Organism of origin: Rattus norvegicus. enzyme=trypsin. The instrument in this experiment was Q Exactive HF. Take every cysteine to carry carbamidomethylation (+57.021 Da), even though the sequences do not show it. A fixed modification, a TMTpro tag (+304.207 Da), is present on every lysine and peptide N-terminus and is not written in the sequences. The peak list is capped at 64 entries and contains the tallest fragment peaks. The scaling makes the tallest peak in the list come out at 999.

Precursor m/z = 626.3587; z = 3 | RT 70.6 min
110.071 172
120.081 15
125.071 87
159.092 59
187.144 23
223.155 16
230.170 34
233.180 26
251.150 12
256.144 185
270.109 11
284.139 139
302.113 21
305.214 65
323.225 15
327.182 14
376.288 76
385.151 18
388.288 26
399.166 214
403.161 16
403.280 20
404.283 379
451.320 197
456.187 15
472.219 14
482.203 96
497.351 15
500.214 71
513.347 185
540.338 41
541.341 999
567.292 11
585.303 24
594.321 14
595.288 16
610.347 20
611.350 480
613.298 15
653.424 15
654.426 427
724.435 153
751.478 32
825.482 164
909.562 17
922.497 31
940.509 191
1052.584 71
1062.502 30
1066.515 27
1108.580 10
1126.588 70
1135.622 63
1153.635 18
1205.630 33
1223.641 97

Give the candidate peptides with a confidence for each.
1. VHIPWDTLCK	99%

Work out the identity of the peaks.
  110.071 imm H
  159.092 imm W
  223.155 internal HI-CO
  251.150 internal HI
  256.144 internal PW-CO
  284.139 internal PW
  302.113 internal WD
  305.214 tag ion
  376.288 a1
  385.151 internal WDT-H2O
  399.166 internal PWD
  403.161 internal WDT
  404.283 b1
  451.320 y1
  500.214 internal PWDT
  513.347 a2
  541.341 b2
  594.321 y2-NH3
  611.350 y2
  613.298 internal PWDTL
  654.426 b3
  724.435 y3
  751.478 b4
  825.482 y4
  922.497 y5-H2O
  940.509 y5
  1052.584 b6
  1108.580 y6-H2O
  1126.588 y6
  1135.622 b7-H2O
  1153.635 b7
  1205.630 y7-H2O
  1223.641 y7